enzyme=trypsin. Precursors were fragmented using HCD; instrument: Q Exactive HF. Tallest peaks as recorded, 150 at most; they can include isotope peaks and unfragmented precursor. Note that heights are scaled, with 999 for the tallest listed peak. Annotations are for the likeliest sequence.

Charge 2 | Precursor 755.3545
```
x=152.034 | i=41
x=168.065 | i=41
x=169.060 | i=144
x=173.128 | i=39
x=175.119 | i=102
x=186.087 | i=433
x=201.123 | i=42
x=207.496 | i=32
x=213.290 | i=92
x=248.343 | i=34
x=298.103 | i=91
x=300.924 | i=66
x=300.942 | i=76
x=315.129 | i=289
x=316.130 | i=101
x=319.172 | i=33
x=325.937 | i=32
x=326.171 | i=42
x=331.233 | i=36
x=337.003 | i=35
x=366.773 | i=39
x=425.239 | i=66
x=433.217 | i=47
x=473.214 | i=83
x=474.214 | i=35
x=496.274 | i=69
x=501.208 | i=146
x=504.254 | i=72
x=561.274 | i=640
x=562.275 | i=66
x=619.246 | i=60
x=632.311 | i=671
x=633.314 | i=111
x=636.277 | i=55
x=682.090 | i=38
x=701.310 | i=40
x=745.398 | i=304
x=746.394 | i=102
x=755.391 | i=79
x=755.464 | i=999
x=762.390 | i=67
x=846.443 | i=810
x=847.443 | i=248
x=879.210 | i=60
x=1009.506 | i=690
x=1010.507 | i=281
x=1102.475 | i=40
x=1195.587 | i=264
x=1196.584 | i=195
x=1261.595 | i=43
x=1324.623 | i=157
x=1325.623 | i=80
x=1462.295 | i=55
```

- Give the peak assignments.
  169.060,b2-17
175.119,y1
186.087,b2
298.103,b3-17
315.129,b3
316.130,internal EW
319.172,y3
433.217,y4
473.214,a4
474.214,a4 M+1
501.208,b4
504.254,y5
561.274,y6
562.275,y6 M+1
632.311,y7
633.314,y7 M+1
745.398,y8
746.394,y8 M+1
846.443,y9
847.443,y9 M+1
1009.506,y10
1010.507,y10 M+1
1195.587,y11
1196.584,y11 M+1
1324.623,y12
1325.623,y12 M+1

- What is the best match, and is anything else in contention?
  GQEWYTLAGANSGR
Match probability: 0.99

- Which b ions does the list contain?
  b2, b3 and b4.